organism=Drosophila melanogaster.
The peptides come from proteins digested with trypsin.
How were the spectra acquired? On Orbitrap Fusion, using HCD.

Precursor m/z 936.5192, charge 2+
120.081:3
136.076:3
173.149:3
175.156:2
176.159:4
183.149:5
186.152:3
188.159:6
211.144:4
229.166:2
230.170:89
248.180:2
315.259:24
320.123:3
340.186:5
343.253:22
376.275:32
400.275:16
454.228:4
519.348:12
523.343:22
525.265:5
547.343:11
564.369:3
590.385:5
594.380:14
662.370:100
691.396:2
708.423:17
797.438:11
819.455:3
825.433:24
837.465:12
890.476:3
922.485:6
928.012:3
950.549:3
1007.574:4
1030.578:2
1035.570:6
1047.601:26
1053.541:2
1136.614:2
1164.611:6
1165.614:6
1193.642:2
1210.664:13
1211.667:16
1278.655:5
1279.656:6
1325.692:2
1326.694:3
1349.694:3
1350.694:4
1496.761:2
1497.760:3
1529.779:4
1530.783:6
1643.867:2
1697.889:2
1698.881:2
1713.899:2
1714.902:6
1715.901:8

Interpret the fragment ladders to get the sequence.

A precursor at m/z 936.5192 with charge 2+ means a neutral mass of 1871.024 Da.

y ladder (C-terminus first), start = water + proton (19.018):
y1 376.275: +357.257 = K(+229.16)
y2 523.343: +147.068 = F
y3 594.380: +71.037 = A
y4 708.423: +114.043 = N
y5 837.465: +129.042 = E
y6 950.549: +113.084 = L/I
y7 1047.601: +97.052 = P
y8 1210.664: +163.063 = Y
y9 1325.692: +115.028 = D
y11 1529.779: +204.087 = tentatively F + G, order unknown
Delta mass, final y ion to intact peptide (MH+): 342.25 = L/I with the terminal +229.16

b fragments, read from the N-terminus, starting with one proton (1.007):
b1 343.253: +342.246 = L/I with the terminal +229.16
b2 400.275: +57.022 = G
b3 547.343: +147.068 = F
b4 662.370: +115.027 = D
b5 825.433: +163.063 = Y
b6 922.485: +97.052 = P
b7 1035.570: +113.085 = L/I
b8 1164.611: +129.041 = E
b9 1278.655: +114.044 = N
b10 1349.694: +71.039 = A
b11 1496.761: +147.067 = F
What remains between the final b ion and the whole peptide (MH+, less water)? 357.26 = K(+229.16)

For the matched peptide, [TMT6plex]-IGFDYPIENAFK[TMT6plex], the calculated mass is 1871.023 Da. Note that the steps do not separate L from I.

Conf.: almost certain
Matched peaks: 662.370: b4, 230.170: intact tag, 376.275: y1, 1047.601: y7, 825.433: b5, 315.259: a1, 343.253: b1, 523.343: y2, 708.423: y4, 400.275: b2, 1211.667: y8 13C, 594.380: y3, 1210.664: y8, 837.465: y5, 519.348: a3, 547.343: b3, 797.438: a5, 1530.783: y11 13C, 922.485: b6, 1279.656: b9 13C, 1165.614: b8 13C, 1035.570: b7, 1164.611: b8, 183.149: int. PI-CO, 525.265: int. PIENA, 1278.655: b9, 340.186: int. PIE, 1350.694: b10 13C, 454.228: int. PIEN, 211.144: int. PI, 1529.779: y11, 1007.574: a7, 1326.694: y9 13C, 950.549: y6, 320.123: int. GFD, 819.455: y5-H2O, 1349.694: b10, 136.076: imm Y, 928.012: prec-NH3 2+, 120.081: imm F, 1497.760: b11 13C, 1030.578: y7-NH3, 1325.692: y9, 691.396: y4-NH3, 1136.614: a8, 1193.642: y8-NH3, 1496.761: b11